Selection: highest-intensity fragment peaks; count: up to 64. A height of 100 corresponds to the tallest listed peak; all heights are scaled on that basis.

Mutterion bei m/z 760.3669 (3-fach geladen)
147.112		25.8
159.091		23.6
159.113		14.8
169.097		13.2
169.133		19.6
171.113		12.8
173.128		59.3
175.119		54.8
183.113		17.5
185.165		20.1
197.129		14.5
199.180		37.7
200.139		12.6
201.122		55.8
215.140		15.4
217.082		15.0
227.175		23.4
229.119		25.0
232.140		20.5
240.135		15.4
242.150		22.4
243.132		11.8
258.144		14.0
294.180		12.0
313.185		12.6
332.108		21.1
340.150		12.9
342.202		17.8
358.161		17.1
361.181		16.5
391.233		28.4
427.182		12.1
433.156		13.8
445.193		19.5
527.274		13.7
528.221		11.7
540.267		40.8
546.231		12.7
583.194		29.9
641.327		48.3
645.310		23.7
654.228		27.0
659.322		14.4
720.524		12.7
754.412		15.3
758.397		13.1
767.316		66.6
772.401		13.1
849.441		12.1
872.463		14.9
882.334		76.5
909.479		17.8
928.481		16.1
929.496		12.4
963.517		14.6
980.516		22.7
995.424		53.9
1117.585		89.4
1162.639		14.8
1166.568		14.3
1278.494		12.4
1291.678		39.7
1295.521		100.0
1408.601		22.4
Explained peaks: 175.12 (y1 +R); 361.18 (y3 +GE); 583.19 (y4 +C(+119.00)); 654.23 (y5 +A); 767.32 (y6 +L); 882.33 (y7 +D); 995.42 (y8 +L); 1295.52 (y11 +GNE); 1408.60 (y12 +I); 201.12 (b2 +VT); 645.31 (b6); 758.40 (b7 +I); 433.16 (y7-NH3^2); 1278.49 (y11-NH3); 183.11 (b2-H2O); 173.13 (a2); 171.11 (internal IG); 199.18 (internal LI-CO); 215.14 (internal EL-CO); 217.08 (internal SE); 227.18 (internal LI); 229.12 (internal DL); 243.13 (internal EL); 332.11 (internal SED); 340.15 (internal EDL-H2O); 342.20 (internal DLI); 358.16 (internal EDL); 445.19 (internal SEDL)
Leading candidate: VTSEDLILIGNELDLAC(+119.00)GER
Confidence in the match: 0.90
PTMs: cysteinylation on C17
Chemical formula: C94H159N25O36S2
Calculated mass: 2278.0821 Da
Matched intensity: 54%
Bonds covered: 12 of 19
Protein: Large ribosomal subunit protein bL21m (MRPL21, Q7Z2W9)
Residues: 108-127
Protein's organism: Homo sapiens
Measured neutral mass: 2278.079 Da
Order taken from the database: V1-T2, S3-L6, G10-E12, G18-E19

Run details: This one is from Homo sapiens. Conditions of this sample: material: cells; extract: streptavidin pull-down of biotinylated proteins. Digestion protease: trypsin. Tandem mass spectra were obtained on Q Exactive HF. Multiply charged fragments may be listed at their singly charged m/z, since the data were charge-deconvoluted.